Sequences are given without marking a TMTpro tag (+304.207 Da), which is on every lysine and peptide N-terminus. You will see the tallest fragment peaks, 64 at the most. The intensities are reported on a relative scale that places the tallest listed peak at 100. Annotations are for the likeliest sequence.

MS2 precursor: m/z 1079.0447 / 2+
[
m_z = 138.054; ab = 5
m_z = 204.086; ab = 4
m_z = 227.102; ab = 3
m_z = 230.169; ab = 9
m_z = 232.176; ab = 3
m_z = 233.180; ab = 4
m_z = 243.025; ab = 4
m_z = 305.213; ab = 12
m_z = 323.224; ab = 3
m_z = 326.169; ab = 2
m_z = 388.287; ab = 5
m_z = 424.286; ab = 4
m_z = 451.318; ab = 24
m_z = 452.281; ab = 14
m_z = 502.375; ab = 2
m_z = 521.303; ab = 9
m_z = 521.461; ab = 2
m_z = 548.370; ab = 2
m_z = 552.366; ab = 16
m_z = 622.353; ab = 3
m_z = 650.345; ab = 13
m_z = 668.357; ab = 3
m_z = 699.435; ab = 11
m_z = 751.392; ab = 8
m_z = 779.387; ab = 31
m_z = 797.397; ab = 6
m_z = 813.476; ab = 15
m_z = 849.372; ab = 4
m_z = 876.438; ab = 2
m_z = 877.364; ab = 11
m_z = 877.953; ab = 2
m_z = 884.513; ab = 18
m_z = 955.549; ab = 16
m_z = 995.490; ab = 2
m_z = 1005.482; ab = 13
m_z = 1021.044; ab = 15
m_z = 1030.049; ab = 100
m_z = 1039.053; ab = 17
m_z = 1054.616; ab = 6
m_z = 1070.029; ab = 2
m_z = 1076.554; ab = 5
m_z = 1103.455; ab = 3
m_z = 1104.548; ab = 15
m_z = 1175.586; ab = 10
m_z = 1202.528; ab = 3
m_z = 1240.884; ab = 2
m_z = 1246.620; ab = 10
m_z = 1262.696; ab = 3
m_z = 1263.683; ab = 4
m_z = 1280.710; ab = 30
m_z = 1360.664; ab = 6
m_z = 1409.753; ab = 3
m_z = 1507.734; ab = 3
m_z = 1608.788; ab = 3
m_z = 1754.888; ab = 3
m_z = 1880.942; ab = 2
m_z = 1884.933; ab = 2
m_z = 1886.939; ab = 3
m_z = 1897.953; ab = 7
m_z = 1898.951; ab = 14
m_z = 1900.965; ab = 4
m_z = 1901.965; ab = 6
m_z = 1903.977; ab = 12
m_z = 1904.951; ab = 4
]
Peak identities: 451.318 (y1 +K); 552.366 (y2 +T); 699.435 (y3 +F); 813.476 (y4 +N); 884.513 (y5 +A); 955.549 (y6 +A); 1054.616 (y7 +V); 1280.710 (y9 +PE); 1409.753 (y10 +E); 452.281 (b1 +F); 877.364 (b4 +S(ph)EE); 1103.455 (b6 +PE); 1202.528 (b7 +V); 1262.696 (y9-H2O); 1263.683 (y9-NH3); 521.303 (b2-H3PO4); 650.345 (b3-H3PO4); 779.387 (b4-H3PO4); 876.438 (b5-H3PO4); 1005.482 (b6-H3PO4); 1104.548 (b7-H3PO4); 1175.586 (b8-H3PO4); 1246.620 (b9-H3PO4); 1360.664 (b10-H3PO4); 1507.734 (b11-H3PO4); 1608.788 (b12-H3PO4); 424.286 (a1); 849.372 (a4); 1030.049 (prec-H3PO4^2); 1070.029 (prec-H2O^2); 227.102 (int EP); 326.169 (int PEV); 305.213 (intact tag)
Best candidate: FS(ph)EEPEVAANFTK
Probability: 99%
Not ruled out: none close
PTMs: phosphorylation on S2; Chemical formula: C82[13C]14H148N17[15N]4O32P; Precursor mass error: +2.8 ppm; Intensity explained: 72%; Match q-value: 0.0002; Precursor neutral mass: 2156.075 Da; Order not shown by the fragments: S2-E3, P5-E6

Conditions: Conditions of this sample: fraction: 1. Digested with trypsin. Method used for fragmentation: HCD.